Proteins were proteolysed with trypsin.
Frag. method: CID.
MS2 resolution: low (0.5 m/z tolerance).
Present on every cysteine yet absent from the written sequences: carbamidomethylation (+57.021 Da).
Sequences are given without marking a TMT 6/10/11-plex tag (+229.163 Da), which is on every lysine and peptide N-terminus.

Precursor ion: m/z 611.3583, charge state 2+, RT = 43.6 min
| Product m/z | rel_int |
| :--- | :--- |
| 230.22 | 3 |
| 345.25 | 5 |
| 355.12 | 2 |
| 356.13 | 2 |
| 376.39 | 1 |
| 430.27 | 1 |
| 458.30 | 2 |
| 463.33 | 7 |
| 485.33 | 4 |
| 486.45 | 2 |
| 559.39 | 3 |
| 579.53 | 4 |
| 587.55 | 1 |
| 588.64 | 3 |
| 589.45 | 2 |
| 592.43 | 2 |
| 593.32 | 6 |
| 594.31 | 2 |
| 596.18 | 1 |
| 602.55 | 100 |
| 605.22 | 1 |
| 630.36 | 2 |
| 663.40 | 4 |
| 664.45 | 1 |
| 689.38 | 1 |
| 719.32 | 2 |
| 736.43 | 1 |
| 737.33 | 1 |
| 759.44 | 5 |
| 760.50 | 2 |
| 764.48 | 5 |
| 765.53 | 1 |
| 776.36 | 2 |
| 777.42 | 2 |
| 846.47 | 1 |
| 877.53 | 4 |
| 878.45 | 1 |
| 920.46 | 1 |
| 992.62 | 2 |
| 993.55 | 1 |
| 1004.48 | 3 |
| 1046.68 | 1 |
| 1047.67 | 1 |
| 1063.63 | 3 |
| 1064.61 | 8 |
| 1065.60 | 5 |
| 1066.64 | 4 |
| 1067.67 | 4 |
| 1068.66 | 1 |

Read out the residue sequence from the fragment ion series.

The neutral mass of the precursor (m/z 611.3583, 2+) is 1220.702 Da.

y series from the C-terminal end, starting value H2O + H+ (19.018):
y2 463.33: +444.31 = perhaps K(+229.16) + S (order unknown)
y3 592.43: +129.10 = E
y4 663.40: +70.97 = A
y5 764.48: +101.08 = T
y6 877.53: +113.05 = L/I
Subtract the last y ion from the whole peptide (MH+): 344.18 = D with the terminal +229.16

From the N-terminus, the b series, with one proton (1.007) as its origin:
b1 345.25: +344.24 = D with the terminal +229.16
b2 458.30: +113.05 = L/I
b3 559.39: +101.09 = T
b4 630.36: +70.97 = A
b5 759.44: +129.08 = E
b6 846.47: +87.03 = S
Remaining mass between the last b ion and MH+ - H2O: 357.23 = K(+229.16)

Record: peptide DLTAESK, matched; mass 1220.702 Da, calculated. These steps cannot tell L from I.

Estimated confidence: 0.99
Matched peaks: y2 +SK (463.33); y3 +E (592.43); y4 +A (663.40); y5 +T (764.48); y6 +L (877.53); b1 +D (345.25); b2 +L (458.30); b3 +T (559.39); b4 +A (630.36); b5 +E (759.44); b6 +S (846.47); p-H2O^2+ (602.55); y4 iso1 (664.45); b5 iso1 (760.50); y5 iso1 (765.53); y6 iso1 (878.45)